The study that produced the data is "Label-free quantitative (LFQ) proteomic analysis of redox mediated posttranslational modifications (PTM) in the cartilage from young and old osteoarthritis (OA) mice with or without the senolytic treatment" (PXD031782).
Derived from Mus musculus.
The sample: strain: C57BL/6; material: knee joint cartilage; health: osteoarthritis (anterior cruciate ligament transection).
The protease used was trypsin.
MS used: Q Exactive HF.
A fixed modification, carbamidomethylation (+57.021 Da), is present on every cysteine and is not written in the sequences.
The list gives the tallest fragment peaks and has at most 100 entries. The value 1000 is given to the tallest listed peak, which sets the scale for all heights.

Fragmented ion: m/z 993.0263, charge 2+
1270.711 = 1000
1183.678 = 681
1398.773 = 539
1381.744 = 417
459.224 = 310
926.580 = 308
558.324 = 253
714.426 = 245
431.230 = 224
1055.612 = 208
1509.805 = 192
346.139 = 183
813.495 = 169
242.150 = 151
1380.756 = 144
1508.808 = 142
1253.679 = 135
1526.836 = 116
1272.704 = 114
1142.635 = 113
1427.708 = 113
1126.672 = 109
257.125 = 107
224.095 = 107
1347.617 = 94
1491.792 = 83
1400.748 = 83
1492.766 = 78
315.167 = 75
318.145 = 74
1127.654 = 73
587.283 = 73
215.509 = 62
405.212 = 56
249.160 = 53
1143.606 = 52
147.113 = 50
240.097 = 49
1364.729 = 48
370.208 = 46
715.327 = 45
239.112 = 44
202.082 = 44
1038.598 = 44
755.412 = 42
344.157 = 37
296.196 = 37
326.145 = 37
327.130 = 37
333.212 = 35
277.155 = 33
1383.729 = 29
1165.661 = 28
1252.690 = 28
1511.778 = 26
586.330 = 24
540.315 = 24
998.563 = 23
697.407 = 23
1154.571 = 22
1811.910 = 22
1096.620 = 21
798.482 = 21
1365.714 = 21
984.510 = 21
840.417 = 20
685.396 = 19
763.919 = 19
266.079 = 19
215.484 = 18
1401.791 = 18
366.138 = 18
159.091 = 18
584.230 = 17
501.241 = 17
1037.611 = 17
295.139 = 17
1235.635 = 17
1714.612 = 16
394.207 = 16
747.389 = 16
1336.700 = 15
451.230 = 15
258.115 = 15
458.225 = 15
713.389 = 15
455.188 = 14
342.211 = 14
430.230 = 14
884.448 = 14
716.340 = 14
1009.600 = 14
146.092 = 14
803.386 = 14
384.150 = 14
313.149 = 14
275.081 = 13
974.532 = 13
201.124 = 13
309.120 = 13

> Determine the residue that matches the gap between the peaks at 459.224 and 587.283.
The observed gap, 128.059, agrees with the residue mass of glutamine (Q), 128.059.

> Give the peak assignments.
[(1270.711, "y13"), (1183.678, "y12"), (1398.773, "y14"), (1381.744, "y14-NH3"), (459.224, "b4"), (926.580, "y9"), (558.324, "y6"), (714.426, "y7"), (431.230, "a4"), (1055.612, "y10"), (1509.805, "y15-NH3"), (346.139, "b3"), (813.495, "y8"), (242.150, "int LQ"), (1380.756, "y14-H2O"), (1508.808, "y15-H2O"), (1253.679, "y13-NH3"), (1526.836, "y15"), (257.125, "int QQ"), (315.167, "int GASV"), (318.145, "a3"), (587.283, "b5"), (405.212, "int YLQ"), (249.160, "int YL-CO"), (147.113, "y1"), (370.208, "int LQQ"), (1038.598, "y10-NH3"), (755.412, "y15-NH3++"), (344.157, "int QQS"), (326.145, "int QQS-H2O"), (333.212, "y3"), (277.155, "int YL"), (1165.661, "y12-H2O"), (1252.690, "y13-H2O"), (540.315, "y6-H2O"), (697.407, "y7-NH3"), (984.510, "p-NH3++"), (763.919, "y15++"), (1037.611, "y10-H2O"), (313.149, "int PGAS")]

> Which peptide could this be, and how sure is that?
[Gln->pyro-Glu]-QAYLQQSGAELVRPGASVK, secure

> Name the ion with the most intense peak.
The annotation at m/z 1270.711 is y13, which stands for the last 13 residues (SGAELVRPGASVK), charge 1+.

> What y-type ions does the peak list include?
y1, y3, y6, y7, y8, y9, y10, y12, y13, y14 and y15.

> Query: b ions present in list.
b3, b4 and b5.